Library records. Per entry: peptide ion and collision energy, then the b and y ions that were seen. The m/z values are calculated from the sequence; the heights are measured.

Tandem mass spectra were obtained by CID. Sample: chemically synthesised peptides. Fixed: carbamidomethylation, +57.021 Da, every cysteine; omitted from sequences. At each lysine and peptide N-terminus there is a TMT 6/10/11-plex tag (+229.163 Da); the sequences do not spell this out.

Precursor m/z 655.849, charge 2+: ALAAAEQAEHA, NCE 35
peak 227.114 I=18 = y2, peak 301.207 I=6 = b1, peak 356.156 I=5 = y3, peak 414.291 I=8 = b2, peak 427.194 I=5 = y4, peak 449.207 I=2 = y9++
peak 485.328 I=13 = b3, peak 555.252 I=6 = y5, peak 556.366 I=22 = b4, peak 611.325 I=61 = b10++, peak 627.403 I=26 = b5, peak 684.295 I=3 = y6
peak 755.332 I=5 = y7, peak 756.445 I=33 = b6, peak 826.369 I=5 = y8, peak 884.504 I=27 = b7, peak 897.406 I=5 = y9, peak 955.541 I=31 = b8
peak 1010.490 I=5 = y10, peak 1084.584 I=100 = b9

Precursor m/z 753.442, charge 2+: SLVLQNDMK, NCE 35
peak 317.202 I=23 = b1, peak 376.276 I=48 = y1, peak 430.286 I=36 = b2, peak 432.726 I=2 = y5++, peak 489.268 I=6 = y6++, peak 507.316 I=100 = y2
peak 529.355 I=61 = b3, peak 538.802 I=3 = y7++, peak 595.344 I=70 = y8++, peak 622.343 I=15 = y3, peak 642.439 I=40 = b4, peak 736.386 I=39 = y4
peak 770.497 I=19 = b5, peak 864.445 I=29 = y5, peak 884.540 I=13 = b6, peak 977.529 I=56 = y6, peak 999.567 I=85 = b7, peak 1076.597 I=23 = y7
peak 1130.608 I=18 = b8, peak 1189.681 I=11 = y8

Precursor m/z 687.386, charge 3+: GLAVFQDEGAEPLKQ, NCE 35
peak 357.739 I=26 = y4++, peak 400.276 I=3 = b2, peak 422.260 I=5 = y5++, peak 457.779 I=2 = y6++, peak 471.313 I=5 = b3, peak 486.290 I=5 = y7++
peak 504.334 I=13 = y2, peak 550.811 I=5 = y8++, peak 570.381 I=29 = b4, peak 608.325 I=3 = y9++, peak 617.418 I=8 = y3, peak 672.354 I=13 = y10++
peak 714.471 I=100 = y4, peak 717.450 I=13 = b5, peak 795.422 I=2 = y12++, peak 830.941 I=2 = y13++, peak 843.514 I=14 = y5, peak 845.508 I=16 = b6
peak 914.551 I=3 = y6, peak 957.540 I=26 = b14++, peak 960.535 I=6 = b7, peak 971.572 I=3 = y7, peak 1089.578 I=9 = b8, peak 1146.599 I=5 = b9
peak 1217.636 I=5 = b10, peak 1346.679 I=9 = b11

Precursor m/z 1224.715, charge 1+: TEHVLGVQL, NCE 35
peak 460.260 I=10 = b2, peak 597.319 I=29 = b3, peak 696.388 I=51 = b4, peak 765.462 I=8 = y7, peak 809.472 I=47 = b5, peak 866.493 I=47 = b6
peak 894.504 I=2 = y8, peak 965.562 I=100 = b7, peak 1093.620 I=59 = b8

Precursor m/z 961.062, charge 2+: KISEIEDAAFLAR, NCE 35
peak 359.240 I=2 = y3, peak 506.309 I=4 = y4, peak 577.346 I=3 = y5, peak 579.860 I=4 = b6++, peak 587.428 I=27 = b1, peak 637.374 I=21 = b7++
peak 648.383 I=100 = y6, peak 667.851 I=2 = y12++, peak 672.892 I=36 = b8++, peak 700.512 I=13 = b2, peak 708.411 I=40 = b9++, peak 763.410 I=16 = y7
peak 781.945 I=23 = b10++, peak 787.544 I=6 = b3, peak 838.487 I=9 = b11++, peak 874.006 I=8 = b12++, peak 892.452 I=7 = y8, peak 916.587 I=22 = b4
peak 1005.536 I=18 = y9, peak 1029.671 I=9 = b5, peak 1134.579 I=4 = y10, peak 1158.714 I=16 = b6, peak 1221.611 I=23 = y11, peak 1273.740 I=88 = b7
peak 1334.695 I=23 = y12, peak 1344.777 I=6 = b8, peak 1415.815 I=7 = b9, peak 1562.883 I=4 = b10, peak 1675.967 I=4 = b11, peak 1747.004 I=8 = b12